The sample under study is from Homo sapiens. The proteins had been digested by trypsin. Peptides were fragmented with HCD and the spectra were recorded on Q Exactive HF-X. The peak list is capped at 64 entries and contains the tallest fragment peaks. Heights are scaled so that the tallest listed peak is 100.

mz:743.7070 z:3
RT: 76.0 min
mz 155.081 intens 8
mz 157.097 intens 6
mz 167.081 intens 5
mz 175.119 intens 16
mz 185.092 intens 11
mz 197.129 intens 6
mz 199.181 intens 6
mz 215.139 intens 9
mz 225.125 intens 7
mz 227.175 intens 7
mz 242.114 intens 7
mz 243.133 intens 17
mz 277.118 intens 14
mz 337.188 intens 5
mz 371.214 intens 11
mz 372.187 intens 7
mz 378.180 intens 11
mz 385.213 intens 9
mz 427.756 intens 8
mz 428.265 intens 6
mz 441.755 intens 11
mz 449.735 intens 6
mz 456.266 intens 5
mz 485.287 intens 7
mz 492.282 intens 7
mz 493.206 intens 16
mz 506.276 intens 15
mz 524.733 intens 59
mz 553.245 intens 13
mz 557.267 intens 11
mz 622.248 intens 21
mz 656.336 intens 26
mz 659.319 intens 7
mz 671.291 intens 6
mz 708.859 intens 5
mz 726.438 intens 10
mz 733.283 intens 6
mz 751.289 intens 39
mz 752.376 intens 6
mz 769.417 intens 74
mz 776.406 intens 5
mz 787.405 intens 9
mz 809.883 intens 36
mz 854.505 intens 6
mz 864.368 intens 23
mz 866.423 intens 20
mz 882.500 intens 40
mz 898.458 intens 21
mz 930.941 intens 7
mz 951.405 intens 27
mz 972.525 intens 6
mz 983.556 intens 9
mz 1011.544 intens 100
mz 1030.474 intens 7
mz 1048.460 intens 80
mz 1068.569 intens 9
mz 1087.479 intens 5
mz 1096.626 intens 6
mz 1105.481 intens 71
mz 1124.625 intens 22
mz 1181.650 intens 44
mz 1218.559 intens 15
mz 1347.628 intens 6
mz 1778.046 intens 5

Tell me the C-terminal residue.
The residue is lysine (K).

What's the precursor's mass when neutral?
2228.099 Da. Working: subtract the proton mass 1.00728 from the m/z, then multiply by 3.

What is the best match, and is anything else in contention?
LGRDDVLLELGPSIEEDCQK (firm)

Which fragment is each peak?
155.081 GP internal, 157.097 PS-CO internal, 167.081 PS-H2O internal, 185.092 PS internal, 199.181 LL-CO internal, 215.139 LE-CO internal, 225.125 LE-H2O internal, 227.175 LL internal, 242.114 GPS internal, 243.133 LE internal, 378.180 y3, 385.213 b7^2, 441.755 b8^2, 493.206 y4, 506.276 b9^2, 524.733 y9^2, 553.245 y10^2, 557.267 b5, 622.248 y5, 656.336 b6, 671.291 PSIEED internal, 733.283 y6-H2O, 751.289 y6, 769.417 b7, 854.505 a8, 864.368 y7, 882.500 b8, 951.405 y8, 983.556 a9, 1011.544 b9, 1048.460 y9, 1087.479 y10-H2O, 1096.626 a10, 1105.481 y10, 1124.625 b10, 1181.650 b11, 1218.559 y11

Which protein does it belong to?
Myeloid differentiation primary response protein MyD88 (MYD88, Q99836), residues 96 to 115.

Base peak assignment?
m/z 1011.544 is labelled b9, which refers to the first 9 residues (LGRDDVLLE), charge 1+.